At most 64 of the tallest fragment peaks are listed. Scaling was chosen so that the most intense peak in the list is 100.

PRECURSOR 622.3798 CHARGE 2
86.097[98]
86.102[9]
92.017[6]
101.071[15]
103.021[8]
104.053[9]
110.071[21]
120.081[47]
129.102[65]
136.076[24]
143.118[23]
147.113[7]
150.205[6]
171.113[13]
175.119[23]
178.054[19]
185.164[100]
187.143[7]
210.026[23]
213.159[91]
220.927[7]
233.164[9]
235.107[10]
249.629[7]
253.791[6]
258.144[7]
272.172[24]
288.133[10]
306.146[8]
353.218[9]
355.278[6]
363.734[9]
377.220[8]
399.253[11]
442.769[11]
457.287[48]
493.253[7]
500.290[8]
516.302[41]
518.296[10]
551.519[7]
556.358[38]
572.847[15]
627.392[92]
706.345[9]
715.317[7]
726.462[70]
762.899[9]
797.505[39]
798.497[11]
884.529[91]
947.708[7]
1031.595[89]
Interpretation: VLFSAVAVGKPR
Confidence: secure, 99%
Formula: C58H98N16O14 | Calculated mass: 1242.7448 Da | Intensity explained: 76% | Cleavages seen: 10 of 11 | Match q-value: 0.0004 | Observed mass: 1242.745 Da | Peptide ends: one end was not made by the enzyme | Order not fixed by the main ion series: G9-K10
Explained peaks: imm(L/I) (86.097), imm(F) (120.081), int. AV-CO (143.118), int. AV (171.113), y_1+ (175.119), a_2+ (185.164), b_2+ (213.159), int. FS (235.107), int. SAV (258.144), y_2+ (272.172), int. FSA-H2O (288.133), int. FSA (306.146), y_7++ (363.734), y_8++ (399.253), y_9++ (442.769), y_4+ (457.287), b_5-H2O+ (500.290), y_10++ (516.302), b_5+ (518.296), y_5+ (556.358), y_11++ (572.847), y_6+ (627.392), y_7+ (726.462), y_8+ (797.505), y_9+ (884.529), y_10+ (1031.595)

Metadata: The study covers Homo sapiens and Mus musculus. The protein sample was treated with trypsin for digestion. Acquisition was done on Q Exactive.